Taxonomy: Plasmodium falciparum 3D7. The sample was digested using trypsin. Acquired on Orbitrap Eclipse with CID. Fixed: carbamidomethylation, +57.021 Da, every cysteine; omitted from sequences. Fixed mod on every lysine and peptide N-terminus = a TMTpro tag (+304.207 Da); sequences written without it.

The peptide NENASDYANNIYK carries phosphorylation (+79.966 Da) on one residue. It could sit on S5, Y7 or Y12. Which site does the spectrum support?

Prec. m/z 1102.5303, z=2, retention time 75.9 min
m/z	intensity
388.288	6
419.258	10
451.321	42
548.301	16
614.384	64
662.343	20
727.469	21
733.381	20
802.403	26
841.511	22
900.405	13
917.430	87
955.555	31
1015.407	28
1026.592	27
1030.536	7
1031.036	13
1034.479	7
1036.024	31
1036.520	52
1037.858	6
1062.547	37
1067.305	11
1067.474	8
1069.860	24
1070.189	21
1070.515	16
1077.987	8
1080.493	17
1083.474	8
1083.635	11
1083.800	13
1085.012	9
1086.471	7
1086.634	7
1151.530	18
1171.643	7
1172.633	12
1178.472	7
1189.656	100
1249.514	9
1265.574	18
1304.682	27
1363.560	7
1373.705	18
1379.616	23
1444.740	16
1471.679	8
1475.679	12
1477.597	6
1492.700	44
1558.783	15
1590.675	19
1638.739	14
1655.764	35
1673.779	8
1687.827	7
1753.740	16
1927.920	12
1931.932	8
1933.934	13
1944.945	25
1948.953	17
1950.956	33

NENAS[+79.9663]DYANNIYK, modified at S5. ion(s): b6 at 1015.407, y7 at 1189.656 and y8 at 1304.682 | fits: S5 | does not fit: Y7. The ions y2 at 614.384, y5 at 955.555 and y7 at 1189.656 fit S5 and not Y12.

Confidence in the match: 99%
Ions assigned:
451.32 y1
614.38 y2
727.47 y3
841.51 y4
955.56 y5
1026.59 y6
1189.66 y7
1304.68 y8
1471.68 y9
419.26 b1
548.30 b2
662.34 b3
733.38 b4
1015.41 b6
1178.47 b7
1249.51 b8
1363.56 b9
1477.60 b10
1590.68 b11
1753.74 b12
1172.63 y7-NH3
1373.71 y9-H3PO4
1444.74 y10-H3PO4
1558.78 y11-H3PO4
1638.74 y11-H2O
1687.83 y12-H3PO4
802.40 b5-H3PO4
917.43 b6-H3PO4
1080.49 b7-H3PO4
1151.53 b8-H3PO4
1265.57 b9-H3PO4
1379.62 b10-H3PO4
1492.70 b11-H3PO4
1655.76 b12-H3PO4